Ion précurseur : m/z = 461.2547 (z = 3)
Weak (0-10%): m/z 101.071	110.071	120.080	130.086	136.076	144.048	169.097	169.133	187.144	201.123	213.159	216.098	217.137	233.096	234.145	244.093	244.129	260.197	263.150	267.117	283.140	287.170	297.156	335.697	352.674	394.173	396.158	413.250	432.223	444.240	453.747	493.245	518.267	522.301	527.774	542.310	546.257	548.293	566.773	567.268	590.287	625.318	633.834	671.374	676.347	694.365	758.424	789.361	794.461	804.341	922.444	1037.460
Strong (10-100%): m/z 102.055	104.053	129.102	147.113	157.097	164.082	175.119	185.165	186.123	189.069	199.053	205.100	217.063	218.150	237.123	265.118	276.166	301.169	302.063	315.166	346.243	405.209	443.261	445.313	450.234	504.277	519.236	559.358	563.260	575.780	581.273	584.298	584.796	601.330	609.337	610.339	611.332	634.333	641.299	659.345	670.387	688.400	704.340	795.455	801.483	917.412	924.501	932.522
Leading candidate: GKTYMLENGKLK (99%)
Theoretical neutral mass: 1380.7435 Da
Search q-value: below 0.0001
From protein: Redoxin domain protein (Amuc_0378, B2UNA5)
Protein positions: 97-108
Fragment assignments: 129.102 = y1-H2O; 688.400 = y6; 559.358 = y5; 186.123 = b2; 801.483 = y7; 104.053 = M immonium; 102.055 = E immonium; 581.273 = b5; 932.522 = y8; 147.113 = y1; 450.234 = b4; 563.260 = b5-H2O; 445.313 = y4; 670.387 = y6-H2O; 130.086 = y1-NH3; 671.374 = y6-NH3; 136.076 = Y immonium; 694.365 = b6; 260.197 = y2; 335.697 = y6-H2O++; 287.170 = b3; 676.347 = b6-H2O; 548.293 = y9++; 432.223 = b4-H2O; 169.097 = b2-NH3

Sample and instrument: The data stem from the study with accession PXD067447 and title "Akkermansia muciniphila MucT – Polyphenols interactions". Material from Akkermansia muciniphila ATCC BAA-835 was analysed. Recorded for this sample: strain: MucT (ATCC BAA-835); material: cells; medium: basal medium; treatment: vehicle control; time: 21 h. Digestion: trypsin. Tandem mass spectra were obtained on Orbitrap Exploris 480 by means of HCD fragmentation.